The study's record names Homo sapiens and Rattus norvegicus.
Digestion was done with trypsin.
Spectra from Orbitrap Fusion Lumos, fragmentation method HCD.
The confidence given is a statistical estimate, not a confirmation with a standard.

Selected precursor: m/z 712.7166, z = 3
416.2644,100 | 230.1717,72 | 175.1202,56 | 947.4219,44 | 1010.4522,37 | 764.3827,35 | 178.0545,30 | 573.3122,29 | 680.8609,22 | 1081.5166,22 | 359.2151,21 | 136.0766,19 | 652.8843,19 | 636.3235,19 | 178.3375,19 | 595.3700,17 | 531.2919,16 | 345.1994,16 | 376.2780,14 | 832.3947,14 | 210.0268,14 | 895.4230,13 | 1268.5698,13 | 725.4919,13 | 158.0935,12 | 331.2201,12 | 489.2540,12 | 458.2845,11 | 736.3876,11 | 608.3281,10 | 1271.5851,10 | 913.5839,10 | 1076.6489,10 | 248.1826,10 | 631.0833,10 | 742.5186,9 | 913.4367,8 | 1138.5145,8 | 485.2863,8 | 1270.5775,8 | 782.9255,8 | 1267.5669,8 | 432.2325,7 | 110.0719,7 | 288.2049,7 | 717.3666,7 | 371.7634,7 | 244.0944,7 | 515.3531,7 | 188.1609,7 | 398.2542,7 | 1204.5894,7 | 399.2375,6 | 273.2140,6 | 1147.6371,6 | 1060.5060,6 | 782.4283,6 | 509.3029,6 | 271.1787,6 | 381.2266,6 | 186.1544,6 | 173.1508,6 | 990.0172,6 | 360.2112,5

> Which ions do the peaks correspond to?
{"y1": 175.1202, "y4": 742.5186, "y4++": 371.7634, "y6": 913.5839, "y7": 1076.6489, "y8++": 595.3700, "y9++": 652.8843, "y12++": 782.4283, "b1": 359.2151, "b2": 458.2845, "b3": 573.3122, "b5": 717.3666, "b6": 832.3947, "b7": 947.4219, "b8": 1060.5060, "y1-NH3": 158.0935, "y2-NH3": 515.3531, "y4-NH3": 725.4919, "a1": 331.2201, "imm. Y": 136.0766, "cleaved tag": 230.1717, "y12++ isotope": 782.9255}

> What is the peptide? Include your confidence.
[TMT6plex]-EVDSGN[Deamidated]DIYGNPIK[TMT6plex]R (high, 99%)

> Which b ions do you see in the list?
b1, b2, b3, b5, b6, b7 and b8.

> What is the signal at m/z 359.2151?
mz=359.2151; ion=b1; description=the first residue (E), charge 1+

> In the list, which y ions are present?
y1, y4, y6, y7, y8, y9 and y12.

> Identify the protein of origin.
Metalloproteinase inhibitor 2 (TIMP2, P16035, Homo sapiens), residues 54 to 68 (shared; other genes: 1).